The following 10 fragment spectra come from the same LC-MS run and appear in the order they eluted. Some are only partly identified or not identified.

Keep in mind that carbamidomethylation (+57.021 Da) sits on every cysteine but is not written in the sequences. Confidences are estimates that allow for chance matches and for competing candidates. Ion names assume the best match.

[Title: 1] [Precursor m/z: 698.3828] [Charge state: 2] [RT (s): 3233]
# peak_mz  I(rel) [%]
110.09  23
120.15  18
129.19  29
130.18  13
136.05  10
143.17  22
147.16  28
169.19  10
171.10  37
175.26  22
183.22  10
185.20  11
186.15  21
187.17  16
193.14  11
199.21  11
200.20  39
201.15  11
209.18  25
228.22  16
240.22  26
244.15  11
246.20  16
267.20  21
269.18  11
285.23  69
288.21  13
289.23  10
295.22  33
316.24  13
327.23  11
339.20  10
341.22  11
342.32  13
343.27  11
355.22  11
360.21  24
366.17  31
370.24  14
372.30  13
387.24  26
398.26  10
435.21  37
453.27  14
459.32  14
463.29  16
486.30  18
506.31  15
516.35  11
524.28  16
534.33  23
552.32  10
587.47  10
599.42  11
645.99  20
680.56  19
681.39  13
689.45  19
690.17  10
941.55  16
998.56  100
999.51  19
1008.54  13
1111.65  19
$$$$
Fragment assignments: y1 (147.16) | y2 (246.20) | y3 (360.21) | y4 (459.32) | y5 (587.47) | y9 (941.55) | y10 (998.56) | y11 (1111.65) | b2 (171.10) | b3 (285.23) | b4 (398.26) | b6 (524.28) | y1-H2O (129.19) | y2-H2O (228.22) | y3-H2O (342.32) | b3-H2O (267.20) | b6-H2O (506.31) | a2 (143.17) | a4 (370.24) | a11 (1008.54) | p-H2O(2+) (689.45) | y10 isotope (999.51)
Best match: VANLGS[Dehydrated]LGDQVNVK - weak or VANLGSLGD[Dehydrated]QVNVK - very weak

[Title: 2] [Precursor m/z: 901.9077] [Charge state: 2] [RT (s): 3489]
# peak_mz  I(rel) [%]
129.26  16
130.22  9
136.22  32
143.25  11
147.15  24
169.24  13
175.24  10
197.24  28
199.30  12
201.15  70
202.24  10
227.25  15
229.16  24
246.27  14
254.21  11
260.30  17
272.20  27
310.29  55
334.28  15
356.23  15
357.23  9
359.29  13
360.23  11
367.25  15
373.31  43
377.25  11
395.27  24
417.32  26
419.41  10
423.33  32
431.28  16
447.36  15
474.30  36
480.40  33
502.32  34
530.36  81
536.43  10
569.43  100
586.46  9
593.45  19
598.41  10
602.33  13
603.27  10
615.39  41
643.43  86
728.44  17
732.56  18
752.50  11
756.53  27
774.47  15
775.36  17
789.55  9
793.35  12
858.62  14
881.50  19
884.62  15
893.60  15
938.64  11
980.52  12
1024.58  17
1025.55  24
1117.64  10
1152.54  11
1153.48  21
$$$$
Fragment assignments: y1 (147.15) | y2 (246.27) | y3 (359.29) | y4 (474.30) | y5 (602.33) | y7 (774.47) | y9 (1024.58) | y11 (1152.54) | b2 (229.16) | b4 (431.28) | a2 (201.15) | immonium Y (136.22)
Best match: DISN[Deamidated]GYGASYGDQDIVK - strong or DISNGYGASYGDQ[Deamidated]DIVK - very weak
Mass error: +0.1 ppm; Intensity explained: 20%; Backbone bonds with an ion: 10 of 16

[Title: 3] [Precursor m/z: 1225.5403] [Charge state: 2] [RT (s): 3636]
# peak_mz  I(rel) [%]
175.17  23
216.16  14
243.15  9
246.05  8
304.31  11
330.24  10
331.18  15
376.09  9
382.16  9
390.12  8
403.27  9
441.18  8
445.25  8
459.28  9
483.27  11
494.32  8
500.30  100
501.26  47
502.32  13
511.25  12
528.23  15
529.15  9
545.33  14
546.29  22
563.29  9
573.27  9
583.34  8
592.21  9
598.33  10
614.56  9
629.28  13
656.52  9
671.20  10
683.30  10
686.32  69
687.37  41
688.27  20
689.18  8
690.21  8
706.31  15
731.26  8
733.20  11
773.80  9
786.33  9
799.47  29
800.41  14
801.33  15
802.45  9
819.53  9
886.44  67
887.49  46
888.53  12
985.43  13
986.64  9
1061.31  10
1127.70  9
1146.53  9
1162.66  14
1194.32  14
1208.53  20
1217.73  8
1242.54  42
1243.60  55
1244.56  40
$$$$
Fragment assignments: y1 (175.17) | y2 (304.31) | y3 (403.27) | y4 (500.30) | y5 (629.28) | y6 (686.32) | y7 (799.47) | y8 (886.44) | y9 (985.43) | y10(2+) (573.27) | y11 (1242.54) | b3 (331.18) | b4 (445.25) | b5 (546.29) | b6 (706.31) | b10 (1208.53) | y4-NH3 (483.27) | b5-H2O (528.23) | b7-H2O (801.33) | y7 isotope (800.41) | b7-H2O isotope (802.45) | y8 isotope (887.49)
Best match: SN[Deamidated]QNTCINQM[Oxidation]PCVSLGEPVER - moderate or SNQ[Deamidated]NTCINQM[Oxidation]PCVSLGEPVER - very weak or SNQN[Deamidated]TCINQM[Oxidation]PCVSLGEPVER - very weak

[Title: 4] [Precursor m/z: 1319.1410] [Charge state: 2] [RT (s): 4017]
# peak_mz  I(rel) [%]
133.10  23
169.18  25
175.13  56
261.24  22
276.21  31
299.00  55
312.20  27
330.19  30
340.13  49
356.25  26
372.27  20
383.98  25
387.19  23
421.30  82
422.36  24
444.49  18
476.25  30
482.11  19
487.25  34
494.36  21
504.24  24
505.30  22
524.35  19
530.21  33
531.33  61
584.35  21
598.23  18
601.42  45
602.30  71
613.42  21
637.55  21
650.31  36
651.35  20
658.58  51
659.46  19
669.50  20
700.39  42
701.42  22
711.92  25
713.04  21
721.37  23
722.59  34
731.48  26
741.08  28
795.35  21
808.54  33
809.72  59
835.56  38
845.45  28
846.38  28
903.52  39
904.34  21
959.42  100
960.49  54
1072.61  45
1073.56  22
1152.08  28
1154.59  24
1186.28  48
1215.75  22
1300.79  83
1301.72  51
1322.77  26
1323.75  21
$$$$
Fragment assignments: y1 (175.13) | y2 (276.21) | y5 (531.33) | y6 (602.30) | y7 (731.48) | y9 (845.45) | y11 (959.42) | y12 (1072.61) | y14 (1322.77) | b2 (261.24) | b3 (421.30) | b6 (722.59) | b7 (835.56) | b10 (1215.75) | y6-H2O or y13-H2O(2+) (584.35) | b3 isotope (422.36) | y11 isotope (960.49) | y12 isotope (1073.56) | y14 isotope (1323.75)
Best match: M[Oxidation]LCPGFIDQHVHLIGGGGEAGPTTR selected as M+1 - very strong
Intensity explained: 36%; Backbone bonds with an ion: 14 of 24

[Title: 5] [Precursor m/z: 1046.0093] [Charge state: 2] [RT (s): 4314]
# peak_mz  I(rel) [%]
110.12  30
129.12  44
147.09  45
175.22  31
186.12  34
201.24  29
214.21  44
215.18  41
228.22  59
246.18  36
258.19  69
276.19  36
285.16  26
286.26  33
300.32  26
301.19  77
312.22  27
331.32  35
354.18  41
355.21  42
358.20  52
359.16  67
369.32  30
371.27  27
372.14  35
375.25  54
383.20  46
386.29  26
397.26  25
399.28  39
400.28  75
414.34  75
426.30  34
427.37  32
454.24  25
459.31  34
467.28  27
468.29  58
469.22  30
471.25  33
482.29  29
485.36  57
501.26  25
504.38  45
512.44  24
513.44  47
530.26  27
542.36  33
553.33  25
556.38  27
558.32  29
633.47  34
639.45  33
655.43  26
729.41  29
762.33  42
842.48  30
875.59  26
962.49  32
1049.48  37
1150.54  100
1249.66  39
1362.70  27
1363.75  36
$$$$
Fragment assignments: y1 (147.09) | y2 (276.19) | y3 (375.25) | y4 (504.38) | y5 (633.47) | y6 (762.33) | y7 (875.59) | y8 (962.49) | y9 (1049.48) | y10 (1150.54) | y11 (1249.66) | b3 (286.26) | b4 (400.28) | b5 (513.44) | b9 (842.48) | y1-H2O (129.12) | b4-NH3 (383.20) | b6-NH3 (553.33) | a3 (258.19) | a6 (542.36)
Best match: VN[Deamidated]ANIGNSAVTSSIEEEVEK - weak or VNAN[Deamidated]IGNSAVTSSIEEEVEK - very weak or VNANIGN[Deamidated]SAVTSSIEEEVEK - very weak

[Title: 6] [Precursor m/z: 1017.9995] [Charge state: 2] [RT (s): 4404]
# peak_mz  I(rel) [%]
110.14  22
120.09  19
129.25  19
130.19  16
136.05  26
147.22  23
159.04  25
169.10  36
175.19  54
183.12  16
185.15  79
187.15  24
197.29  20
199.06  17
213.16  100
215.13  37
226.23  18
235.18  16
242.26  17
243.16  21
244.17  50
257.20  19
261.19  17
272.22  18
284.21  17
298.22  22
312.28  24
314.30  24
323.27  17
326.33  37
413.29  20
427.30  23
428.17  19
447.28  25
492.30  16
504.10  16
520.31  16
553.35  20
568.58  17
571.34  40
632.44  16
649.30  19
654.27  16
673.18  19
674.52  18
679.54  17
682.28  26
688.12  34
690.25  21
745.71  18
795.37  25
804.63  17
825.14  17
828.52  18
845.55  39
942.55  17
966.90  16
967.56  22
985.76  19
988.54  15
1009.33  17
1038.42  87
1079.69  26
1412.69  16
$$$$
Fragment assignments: y1 (147.22) | y2 (244.17) | y4 (520.31) | y5 (649.30) | y8 (1038.42) | y12 (1412.69) | b2 (213.16) | b3 (326.33) | b4 (427.30) | b8 (795.37) | y1-H2O (129.25) | y2-H2O (226.23) | a2 (185.15) | a3 (298.22) | p-H2O(2+) (1009.33) | immonium Y (136.05)
Best match: LVITPVDGSDPYEEM[Dioxidation]IPK - strong
Mass error: -1.1 ppm; Intensity explained: 36%; Backbone bonds with an ion: 10 of 17

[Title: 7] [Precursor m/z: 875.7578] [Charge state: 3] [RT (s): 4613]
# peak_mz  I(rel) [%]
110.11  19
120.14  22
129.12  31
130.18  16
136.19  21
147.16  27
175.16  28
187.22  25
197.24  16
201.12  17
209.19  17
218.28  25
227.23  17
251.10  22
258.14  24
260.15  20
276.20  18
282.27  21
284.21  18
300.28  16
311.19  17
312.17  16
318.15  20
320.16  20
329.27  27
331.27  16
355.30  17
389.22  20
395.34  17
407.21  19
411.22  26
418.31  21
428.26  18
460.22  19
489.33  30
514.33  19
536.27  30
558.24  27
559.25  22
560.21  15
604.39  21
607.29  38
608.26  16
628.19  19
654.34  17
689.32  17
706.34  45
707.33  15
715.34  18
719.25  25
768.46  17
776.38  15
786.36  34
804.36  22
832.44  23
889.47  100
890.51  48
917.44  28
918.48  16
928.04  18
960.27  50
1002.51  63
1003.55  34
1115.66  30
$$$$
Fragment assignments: y1 (147.16) | y2 (218.28) | y3 (331.27) | y4 (418.31) | y5 (489.33) | y6 (604.39) | y7 (719.25) | y8 (832.44) | y9 (889.47) | y10 (1002.51) | y11 (1115.66) | y20(2+) (960.27) | b3 (407.21) | b4 (536.27) | b5 (607.29) | b6 (706.34) | y1-H2O (129.12) | y2-NH3 (201.12) | b3-H2O (389.22) | b6-NH3 (689.32) | b7-NH3 (786.36) | a2 (251.10) | immonium F (120.14) | b5 isotope (608.26) | b6 isotope (707.33) | y9 isotope (890.51) | y10 isotope (1003.55)
Best match: FMQEAVPEGTGGM[Oxidation]SAIIGLDDASIAK selected as M+1 - very strong
Intensity explained: 54%; Backbone bonds with an ion: 15 of 25

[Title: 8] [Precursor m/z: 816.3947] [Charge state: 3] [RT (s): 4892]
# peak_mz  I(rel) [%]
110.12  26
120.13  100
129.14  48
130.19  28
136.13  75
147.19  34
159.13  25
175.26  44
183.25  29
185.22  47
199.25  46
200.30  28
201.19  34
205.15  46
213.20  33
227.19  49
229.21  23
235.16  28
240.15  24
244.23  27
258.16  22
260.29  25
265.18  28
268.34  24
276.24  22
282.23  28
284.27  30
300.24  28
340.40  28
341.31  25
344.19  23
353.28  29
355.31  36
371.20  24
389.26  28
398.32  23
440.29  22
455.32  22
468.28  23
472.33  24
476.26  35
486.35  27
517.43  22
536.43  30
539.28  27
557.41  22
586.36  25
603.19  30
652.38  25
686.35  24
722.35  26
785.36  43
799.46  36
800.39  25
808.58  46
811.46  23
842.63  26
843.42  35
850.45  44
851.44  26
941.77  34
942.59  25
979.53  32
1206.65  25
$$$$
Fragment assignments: y1 (147.19) | y2 (260.29) | y3 (389.26) | y4 (517.43) | b2 (213.20) | b3 (300.24) | b4 (371.20) | b5 (472.33) | b6 (603.19) | y1-H2O (129.14) | b3-H2O (282.23) | b4-H2O (353.28) | b15-H2O(2+) (842.63) | a2 (185.22) | y10-NH3 or b11-NH3 (1206.65) | immonium Y (136.13)
Best match: DPSATMYDQLTYSEVLDKELK selected as M+1 - strong
Intensity explained: 26%; Backbone bonds with an ion: 9 of 20

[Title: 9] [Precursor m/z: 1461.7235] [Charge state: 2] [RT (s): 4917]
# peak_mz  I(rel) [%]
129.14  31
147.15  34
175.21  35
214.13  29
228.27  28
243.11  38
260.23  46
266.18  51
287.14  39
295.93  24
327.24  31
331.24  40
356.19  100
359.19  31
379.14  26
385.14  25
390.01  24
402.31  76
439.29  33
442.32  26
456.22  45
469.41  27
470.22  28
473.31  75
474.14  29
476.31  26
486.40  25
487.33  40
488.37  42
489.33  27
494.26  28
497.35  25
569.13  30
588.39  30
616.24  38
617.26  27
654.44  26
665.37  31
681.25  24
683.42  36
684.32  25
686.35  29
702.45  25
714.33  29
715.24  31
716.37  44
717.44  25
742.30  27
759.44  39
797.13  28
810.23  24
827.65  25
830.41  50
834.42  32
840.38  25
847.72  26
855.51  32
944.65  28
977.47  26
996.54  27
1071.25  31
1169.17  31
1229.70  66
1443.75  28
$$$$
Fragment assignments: y1 (147.15) | y2 (260.23) | y3 (331.24) | y4 (402.31) | y5 (473.31) | y6 (588.39) | y7 (716.37) | y12 (1229.70) | y15(2+) (810.23) | b2 (228.27) | b3 (356.19) | b4 (487.33) | y1-H2O (129.14) | b4-NH3 (470.22) | b6-NH3 (683.42) | b7-NH3 (830.41) | y5 isotope (474.14) | y7 isotope (717.44)
Best match: LNQMVNFLQSQFNKPSAEEQDAAALK selected as M+1 - weak or LNQMVNFLQSQFN[Deamidated]KPSAEEQDAAALK - very weak or LNQMVN[Deamidated]FLQSQFNKPSAEEQDAAALK - very weak or LNQMVNFLQ[Deamidated]SQFNKPSAEEQDAAALK - very weak

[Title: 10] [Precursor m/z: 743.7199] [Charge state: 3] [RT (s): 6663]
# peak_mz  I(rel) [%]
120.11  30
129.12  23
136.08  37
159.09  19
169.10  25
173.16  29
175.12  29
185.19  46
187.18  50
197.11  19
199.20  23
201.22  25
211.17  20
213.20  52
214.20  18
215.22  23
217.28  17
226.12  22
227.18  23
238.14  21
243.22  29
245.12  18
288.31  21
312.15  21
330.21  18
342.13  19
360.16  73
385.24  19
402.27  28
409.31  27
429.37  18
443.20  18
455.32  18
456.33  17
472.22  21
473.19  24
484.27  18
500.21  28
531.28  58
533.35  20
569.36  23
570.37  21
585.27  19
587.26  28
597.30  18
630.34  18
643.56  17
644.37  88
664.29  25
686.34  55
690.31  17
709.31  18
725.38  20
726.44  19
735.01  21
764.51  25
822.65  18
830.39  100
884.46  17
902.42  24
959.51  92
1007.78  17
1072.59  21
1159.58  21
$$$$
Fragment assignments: y1 (175.12) | y2 (288.31) | y3 (402.27) | y4 (531.28) | y5 (644.37) | y7 (830.39) | y8 (959.51) | y9 (1072.59) | y10 (1159.58) | y12(2+) (664.29) | b2 (213.20) | b3 (360.16) | b4 (473.19) | b5 (587.26) | b6 (686.34) | b8 (902.42) | y3-NH3 (385.24) | y6-H2O (725.38) | b3-H2O (342.13) | b4-H2O (455.32) | b5-H2O (569.36) | b8-H2O (884.46) | b14-H2O(2+) (735.01) | a2 (185.19)
Best match: [Acetyl]-GLM[Oxidation]LNVTDPASIESVLENIR - moderate

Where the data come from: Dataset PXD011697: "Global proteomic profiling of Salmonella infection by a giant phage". The sample originates from Salmonella phage SPN3US. Recorded for this sample: material: cells; medium: M9CA medium with glucose. The protease used was trypsin. Data acquired on Orbitrap Fusion Lumos. Fragment m/z values are accurate only to about 0.5.